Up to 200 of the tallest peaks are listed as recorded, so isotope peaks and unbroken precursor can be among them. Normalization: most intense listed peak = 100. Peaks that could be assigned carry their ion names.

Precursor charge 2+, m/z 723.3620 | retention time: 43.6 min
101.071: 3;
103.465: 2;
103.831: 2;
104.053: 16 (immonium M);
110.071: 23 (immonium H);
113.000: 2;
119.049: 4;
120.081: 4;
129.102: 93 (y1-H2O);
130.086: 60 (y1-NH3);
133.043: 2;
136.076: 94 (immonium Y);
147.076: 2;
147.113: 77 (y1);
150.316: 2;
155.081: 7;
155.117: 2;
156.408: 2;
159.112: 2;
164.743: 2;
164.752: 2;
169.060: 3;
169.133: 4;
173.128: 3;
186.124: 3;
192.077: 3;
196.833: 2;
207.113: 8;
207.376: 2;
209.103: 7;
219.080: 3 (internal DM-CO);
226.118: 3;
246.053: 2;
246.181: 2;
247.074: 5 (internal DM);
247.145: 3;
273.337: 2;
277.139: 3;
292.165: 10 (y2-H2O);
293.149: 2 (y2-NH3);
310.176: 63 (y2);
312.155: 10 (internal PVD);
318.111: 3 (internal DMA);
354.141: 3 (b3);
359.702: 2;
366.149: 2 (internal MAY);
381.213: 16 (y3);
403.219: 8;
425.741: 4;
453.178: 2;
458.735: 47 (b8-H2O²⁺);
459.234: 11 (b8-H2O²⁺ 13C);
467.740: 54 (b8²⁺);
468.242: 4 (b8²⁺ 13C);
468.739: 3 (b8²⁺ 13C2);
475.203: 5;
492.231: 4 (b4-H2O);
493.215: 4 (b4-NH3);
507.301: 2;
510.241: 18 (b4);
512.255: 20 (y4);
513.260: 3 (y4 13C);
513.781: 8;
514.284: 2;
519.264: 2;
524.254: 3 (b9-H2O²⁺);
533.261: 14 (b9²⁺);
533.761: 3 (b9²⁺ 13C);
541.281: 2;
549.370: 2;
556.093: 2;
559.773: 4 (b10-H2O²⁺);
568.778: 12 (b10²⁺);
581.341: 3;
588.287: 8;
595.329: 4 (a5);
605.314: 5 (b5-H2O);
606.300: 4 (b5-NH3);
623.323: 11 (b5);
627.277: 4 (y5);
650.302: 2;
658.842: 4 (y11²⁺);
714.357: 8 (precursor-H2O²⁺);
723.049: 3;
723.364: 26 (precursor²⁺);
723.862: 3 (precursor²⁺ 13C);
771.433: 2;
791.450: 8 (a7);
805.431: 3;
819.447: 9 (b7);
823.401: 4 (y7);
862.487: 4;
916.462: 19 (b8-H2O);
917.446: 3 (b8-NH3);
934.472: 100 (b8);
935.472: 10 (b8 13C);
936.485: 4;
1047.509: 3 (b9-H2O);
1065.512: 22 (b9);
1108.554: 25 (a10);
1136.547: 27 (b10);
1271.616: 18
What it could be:
  ESHRLPVDMAYK: secure, 99%
Precursor mass error: -2.7 ppm
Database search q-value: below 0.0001
Species: Mus musculus
Order taken from the database: S2-H3, P6-V7

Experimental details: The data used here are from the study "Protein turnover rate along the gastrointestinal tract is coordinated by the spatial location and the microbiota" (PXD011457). In terms of species, the sample is from Mus musculus. Experimental condition: fraction: SAX fraction pH 11. Digestion: trypsin. How were the ions fragmented? By HCD.